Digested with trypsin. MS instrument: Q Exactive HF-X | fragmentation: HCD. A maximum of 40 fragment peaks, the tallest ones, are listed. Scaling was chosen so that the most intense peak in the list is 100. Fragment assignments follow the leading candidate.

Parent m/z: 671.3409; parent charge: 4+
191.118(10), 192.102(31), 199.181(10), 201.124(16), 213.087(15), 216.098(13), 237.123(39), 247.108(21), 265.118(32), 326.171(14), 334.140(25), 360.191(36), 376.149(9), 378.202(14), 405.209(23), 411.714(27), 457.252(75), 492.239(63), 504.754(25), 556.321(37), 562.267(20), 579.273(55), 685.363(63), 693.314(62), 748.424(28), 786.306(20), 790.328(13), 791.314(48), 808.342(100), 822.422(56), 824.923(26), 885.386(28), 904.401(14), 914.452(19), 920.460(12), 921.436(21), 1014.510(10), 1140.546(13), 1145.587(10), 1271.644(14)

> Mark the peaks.
808.342,y7
492.239,y4
693.314,y6
579.273,y5
791.314,y7-NH3
237.123,a2
360.191,b3-H2O
265.118,b2
748.424,b6
824.923,b13^2
405.209,y3
247.108,b2-H2O
921.436,y8
213.087,internal-PD
904.401,y8-NH3
378.202,b3
326.171,internal-PDI
790.328,y7-H2O
376.149,internal-YPD

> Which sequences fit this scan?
{"YTLLKEPNWKYPDILDNSSTER": "99%"}

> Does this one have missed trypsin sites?
Yes, 2: after K5 and K10.